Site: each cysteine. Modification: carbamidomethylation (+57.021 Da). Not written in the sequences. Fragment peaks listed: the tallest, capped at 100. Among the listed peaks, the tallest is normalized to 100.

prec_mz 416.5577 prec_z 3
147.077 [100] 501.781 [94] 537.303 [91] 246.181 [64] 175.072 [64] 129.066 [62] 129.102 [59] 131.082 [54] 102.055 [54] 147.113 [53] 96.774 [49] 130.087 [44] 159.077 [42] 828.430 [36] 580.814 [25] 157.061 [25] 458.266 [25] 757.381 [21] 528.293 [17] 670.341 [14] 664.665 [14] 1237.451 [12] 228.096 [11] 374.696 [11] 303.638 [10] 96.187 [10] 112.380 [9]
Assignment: SSASAAERLEVK
Match probability: 99%
Modified residues: none
Elemental formula: C51H90N16O20
Monoisotopic mass: 1246.6517 Da
Error: -0.4 ppm
Share of listed intensity explained: 77%
Bonds covered: 6 of 11
Order not shown by the fragments: A5-E10
Fragment ions:
| m/z | ion |
|---|---|
| 147.11 | y1 |
| 246.18 | y2 |
| 458.27 | y8++ |
| 501.78 | y9++ |
| 537.30 | y10++ |
| 580.81 | y11++ |
| 175.07 | b2 |
| 129.10 | y1-H2O |
| 130.09 | y1-NH3 |
| 528.29 | y10-H2O++ |
| 157.06 | b2-H2O |
| 228.10 | b3-H2O |
| 147.08 | a2 |
| 131.08 | int(SA-CO) |
| 159.08 | int(SA) |
| 102.06 | imm. E |

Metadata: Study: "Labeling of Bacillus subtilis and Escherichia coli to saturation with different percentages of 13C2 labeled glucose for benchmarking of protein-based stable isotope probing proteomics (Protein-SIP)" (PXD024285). Organisms in this study: Escherichia coli and Bacillus subtilis subsp. subtilis 6051-HGW. Sample conditions: strain: ATCC 6051; material: cells; medium: Bacillus minimal medium with glucose; treatment: glucose-2-13C labeling; dose: 0% 13C2 glucose (natural abundance). Proteolysis: trypsin. Fragmentation was carried out by HCD, with Q Exactive Plus as the instrument.